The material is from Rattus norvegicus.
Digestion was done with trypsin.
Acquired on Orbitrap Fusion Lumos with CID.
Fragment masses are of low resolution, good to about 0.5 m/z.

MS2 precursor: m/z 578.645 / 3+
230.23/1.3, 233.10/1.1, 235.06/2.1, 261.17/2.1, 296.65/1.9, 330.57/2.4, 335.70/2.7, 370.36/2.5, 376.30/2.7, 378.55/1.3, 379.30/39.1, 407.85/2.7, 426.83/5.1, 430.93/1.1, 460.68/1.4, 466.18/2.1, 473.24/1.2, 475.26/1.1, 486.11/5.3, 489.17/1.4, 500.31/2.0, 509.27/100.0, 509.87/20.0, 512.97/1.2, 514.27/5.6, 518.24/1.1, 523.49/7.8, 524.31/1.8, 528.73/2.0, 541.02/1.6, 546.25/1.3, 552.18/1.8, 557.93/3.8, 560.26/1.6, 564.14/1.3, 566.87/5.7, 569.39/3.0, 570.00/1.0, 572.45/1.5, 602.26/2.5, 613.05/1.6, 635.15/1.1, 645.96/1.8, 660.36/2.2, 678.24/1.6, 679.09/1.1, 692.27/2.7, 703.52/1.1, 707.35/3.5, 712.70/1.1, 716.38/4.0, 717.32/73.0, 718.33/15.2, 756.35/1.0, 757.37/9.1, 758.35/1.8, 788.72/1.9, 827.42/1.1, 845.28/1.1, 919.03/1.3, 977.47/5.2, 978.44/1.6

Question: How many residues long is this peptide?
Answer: It has 11 residues.

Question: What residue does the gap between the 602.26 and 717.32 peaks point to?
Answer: A gap of 115.06 fits aspartate (D), residue mass 115.03.

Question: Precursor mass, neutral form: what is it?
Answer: First m/z − 1.00728, then × 3: 1732.913 Da.

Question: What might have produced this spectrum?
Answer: [TMT6plex]-VSGEDPYPHK[TMT6plex]F
Certainty: 99%

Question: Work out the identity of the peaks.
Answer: {"y3": 660.36, "y3^2+": 330.57, "y4": 757.37, "y4^2+": 379.30, "y6^2+": 509.27, "y7^2+": 566.87, "b4": 602.26, "b5": 717.32, "b6^2+": 407.85, "b7": 977.47, "y7-H2O^2+": 557.93, "b8-H2O^2+": 528.73, "b5 M+1": 718.33, "y4 M+1": 758.35, "b7 M+1": 978.44}

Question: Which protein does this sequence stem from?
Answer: Lysine--tRNA ligase (Kars1, Q5XIM7), residues 118 to 128; the same sequence is also encoded elsewhere (other genes: 1).

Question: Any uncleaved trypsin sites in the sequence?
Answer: Yes; the enzyme missed 1, after K10.